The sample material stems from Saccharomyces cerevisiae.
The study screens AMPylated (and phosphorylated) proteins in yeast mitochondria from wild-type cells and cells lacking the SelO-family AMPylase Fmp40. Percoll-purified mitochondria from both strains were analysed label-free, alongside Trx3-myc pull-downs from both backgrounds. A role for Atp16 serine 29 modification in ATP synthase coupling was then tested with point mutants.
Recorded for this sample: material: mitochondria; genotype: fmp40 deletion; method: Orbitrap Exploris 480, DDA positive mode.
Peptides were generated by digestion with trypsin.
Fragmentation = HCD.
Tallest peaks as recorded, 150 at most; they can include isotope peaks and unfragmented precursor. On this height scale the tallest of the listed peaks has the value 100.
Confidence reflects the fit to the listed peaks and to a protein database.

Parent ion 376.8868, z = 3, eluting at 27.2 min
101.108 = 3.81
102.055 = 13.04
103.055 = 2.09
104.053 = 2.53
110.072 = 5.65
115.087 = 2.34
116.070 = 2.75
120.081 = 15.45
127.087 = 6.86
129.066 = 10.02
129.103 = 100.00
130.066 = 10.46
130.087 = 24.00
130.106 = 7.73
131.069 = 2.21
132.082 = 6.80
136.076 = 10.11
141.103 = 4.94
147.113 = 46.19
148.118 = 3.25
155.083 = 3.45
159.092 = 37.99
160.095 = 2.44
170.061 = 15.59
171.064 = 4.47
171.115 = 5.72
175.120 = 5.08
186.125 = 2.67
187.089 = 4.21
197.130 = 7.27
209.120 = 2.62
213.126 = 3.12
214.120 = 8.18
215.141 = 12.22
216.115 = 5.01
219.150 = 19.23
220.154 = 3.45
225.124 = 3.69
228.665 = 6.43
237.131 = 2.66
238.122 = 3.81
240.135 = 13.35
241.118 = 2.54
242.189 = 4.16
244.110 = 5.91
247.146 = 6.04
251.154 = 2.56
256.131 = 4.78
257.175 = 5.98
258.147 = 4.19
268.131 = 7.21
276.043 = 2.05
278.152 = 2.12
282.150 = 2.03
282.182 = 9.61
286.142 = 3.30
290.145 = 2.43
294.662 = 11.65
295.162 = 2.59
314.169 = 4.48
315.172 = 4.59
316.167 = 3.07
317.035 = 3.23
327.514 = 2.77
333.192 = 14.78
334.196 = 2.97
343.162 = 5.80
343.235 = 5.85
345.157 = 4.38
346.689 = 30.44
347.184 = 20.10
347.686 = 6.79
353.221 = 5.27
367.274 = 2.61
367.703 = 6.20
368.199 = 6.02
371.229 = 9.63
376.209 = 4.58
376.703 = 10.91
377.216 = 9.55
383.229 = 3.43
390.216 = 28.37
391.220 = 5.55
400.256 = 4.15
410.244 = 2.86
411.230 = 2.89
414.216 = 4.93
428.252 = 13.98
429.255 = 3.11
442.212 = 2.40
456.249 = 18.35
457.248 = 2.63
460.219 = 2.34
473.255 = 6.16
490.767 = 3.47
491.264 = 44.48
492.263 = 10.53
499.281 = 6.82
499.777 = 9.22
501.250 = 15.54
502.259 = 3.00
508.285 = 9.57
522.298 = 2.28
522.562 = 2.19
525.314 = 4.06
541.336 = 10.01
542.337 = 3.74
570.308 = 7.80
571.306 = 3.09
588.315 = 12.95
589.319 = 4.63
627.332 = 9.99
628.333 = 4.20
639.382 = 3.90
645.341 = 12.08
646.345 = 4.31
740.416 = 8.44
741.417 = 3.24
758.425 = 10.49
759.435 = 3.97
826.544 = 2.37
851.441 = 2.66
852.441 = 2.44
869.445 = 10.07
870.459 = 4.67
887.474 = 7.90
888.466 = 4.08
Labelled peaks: 129.103 is y1-H2O, 147.113 is y1, 491.264 is y4, 159.092 is imm. W, 390.216 is y3, 130.087 is y1-NH3, 333.192 is y2, 428.252 is KELG internal, 102.055 is imm. E, 588.315 is y5, 645.341 is y6, 294.662 is y5++, 492.263 is y4 isotope, 758.425 is y7, 869.445 is y8-H2O, 541.336 is b5, 627.332 is y6-H2O, 371.229 is b3, 508.285 is y9++, 499.777 is y9-NH3++, 740.416 is y7-H2O, 887.474 is y8, 570.308 is y5-H2O, 130.106 is y1-H2O isotope, 499.281 is y9-H2O++, 473.255 is y4-H2O, 343.235 is a3, 391.220 is y3 isotope, 353.221 is b3-H2O, 256.131 is GPT internal, 589.319 is y5 isotope, 314.169 is y6-H2O++, 345.157 is TGW internal, 646.345 is y6 isotope, 628.333 is y6-H2O isotope, 242.189 is b2, 759.435 is y7 isotope, 101.108 is imm. K, 238.122 is GPT-H2O internal, 542.337 is b5 isotope, 148.118 is y1 isotope, 741.417 is y7-H2O isotope, 429.255 is KELG internal isotope, 571.306 is y5-H2O isotope, 316.167 is y2-NH3, 334.196 is y2 isotope, 237.131 is y4-H2O++, 295.162 is y5++ isotope, 160.095 is imm. W isotope, 442.212 is PTGW internal
Rank 1: IKELGPTGWK
Assignment confidence: very high
Share of listed intensity explained: 55%
Neutral mass: 1127.639 Da
Residues whose order the peaks leave open: none